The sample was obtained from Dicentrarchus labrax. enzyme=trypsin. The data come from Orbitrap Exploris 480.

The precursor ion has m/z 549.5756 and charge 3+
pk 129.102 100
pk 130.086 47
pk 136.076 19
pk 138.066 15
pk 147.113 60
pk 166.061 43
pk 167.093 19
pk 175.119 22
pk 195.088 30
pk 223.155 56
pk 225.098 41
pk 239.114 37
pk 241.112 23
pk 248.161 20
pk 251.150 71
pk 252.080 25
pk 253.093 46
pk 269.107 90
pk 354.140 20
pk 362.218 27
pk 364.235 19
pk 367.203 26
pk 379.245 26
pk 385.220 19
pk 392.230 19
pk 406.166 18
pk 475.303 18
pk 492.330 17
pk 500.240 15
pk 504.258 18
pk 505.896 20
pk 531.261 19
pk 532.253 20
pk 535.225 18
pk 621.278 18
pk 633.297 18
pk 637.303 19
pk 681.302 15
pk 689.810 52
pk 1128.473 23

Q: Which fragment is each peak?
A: 129.102 [y(1)-18], 130.086 [y(1)-17], 136.076 [immonium Y], 147.113 [y(1)], 241.112 [a(2)], 269.107 [b(2)], 406.166 [b(3)], 504.258 [y(4)], 505.896 [y(12)^3], 621.278 [y(10)^2], 633.297 [y(5)], 681.302 [y(11)-17^2], 689.810 [y(11)^2], 1128.473 [y(9)]

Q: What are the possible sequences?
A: MHHIDENHEHGYK 0.99